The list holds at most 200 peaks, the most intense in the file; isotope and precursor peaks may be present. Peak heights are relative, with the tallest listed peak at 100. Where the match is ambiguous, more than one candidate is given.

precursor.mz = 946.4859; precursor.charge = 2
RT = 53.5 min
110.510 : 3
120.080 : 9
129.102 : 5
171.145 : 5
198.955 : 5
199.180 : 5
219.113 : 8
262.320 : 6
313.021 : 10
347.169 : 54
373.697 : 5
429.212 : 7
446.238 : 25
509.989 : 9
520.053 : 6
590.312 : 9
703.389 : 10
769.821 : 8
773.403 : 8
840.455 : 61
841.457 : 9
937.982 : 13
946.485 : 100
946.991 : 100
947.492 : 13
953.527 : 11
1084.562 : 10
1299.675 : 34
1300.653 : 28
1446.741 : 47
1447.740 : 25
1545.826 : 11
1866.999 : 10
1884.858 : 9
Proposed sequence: FAQVFSQMIHLNETVK [confident, 99%]
PTMs: none
Elemental formula: C86H134N22O24S
Theoretical neutral mass: 1890.9662 Da
Precursor error: -4.7 ppm
Protein's organism: Homo sapiens
Order not shown by the fragments: F1-A2, S6-Q7, N12-K16
Fragment annotation: y5 590.312, y6 703.389, y7 840.455, y8 953.527, y9 1084.562, y11 1299.675, y12 1446.741, y13 1545.826, y13^2 773.403, b2 219.113, b3 347.169, b4 446.238, y1-H2O 129.102, b4-NH3 429.212, prec-NH3^2 937.982, prec^2 946.485, immonium F 120.080, y7 iso1 841.457, prec^2 iso1 946.991, prec^2 iso2 947.492, y12 iso1 1447.740

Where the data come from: The material is from Homo sapiens. The proteins underwent trypsin digestion. For these spectra the fragmentation method was HCD.